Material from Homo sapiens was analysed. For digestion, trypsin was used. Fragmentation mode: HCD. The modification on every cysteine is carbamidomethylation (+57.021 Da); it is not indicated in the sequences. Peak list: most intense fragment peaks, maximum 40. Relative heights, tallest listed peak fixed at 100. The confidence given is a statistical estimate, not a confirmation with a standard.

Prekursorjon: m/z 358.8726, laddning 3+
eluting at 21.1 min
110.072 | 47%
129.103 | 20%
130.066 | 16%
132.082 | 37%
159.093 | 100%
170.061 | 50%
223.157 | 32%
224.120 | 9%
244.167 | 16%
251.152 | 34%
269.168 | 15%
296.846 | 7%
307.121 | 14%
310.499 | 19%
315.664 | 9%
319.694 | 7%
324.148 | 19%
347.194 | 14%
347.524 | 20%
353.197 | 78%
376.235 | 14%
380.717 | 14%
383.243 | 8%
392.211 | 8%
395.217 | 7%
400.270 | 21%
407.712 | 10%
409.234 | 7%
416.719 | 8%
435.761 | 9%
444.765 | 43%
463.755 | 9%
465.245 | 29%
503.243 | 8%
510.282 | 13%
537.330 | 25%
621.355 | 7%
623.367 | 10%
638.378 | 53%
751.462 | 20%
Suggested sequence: WHLTHRPK - 0.99
Chemical formula: C50H75N17O10
Precursor error: +7.1 ppm
Explained intensity: 68%
From protein: Thrombospondin-2 (THBS2, P35442)
Protein positions: 1112-1119
Protein's organism: Homo sapiens
Assignments: 110.072 Imm-H, 129.103 y1-H2O, 159.093 Imm-W, 223.157 internal-HL-CO, 244.167 y2, 251.152 internal-HL, 269.168 y4²⁺, 296.846 y7³⁺, 319.694 y5²⁺, 324.148 b2, 353.197 precursor-NH3³⁺, 376.235 y6²⁺, 383.243 y3-NH3, 395.217 internal-THR, 400.270 y3, 407.712 b6-NH3²⁺, 409.234 a3, 435.761 y7-H2O²⁺, 444.765 y7²⁺, 537.330 y4, 621.355 y5-NH3, 638.378 y5, 751.462 y6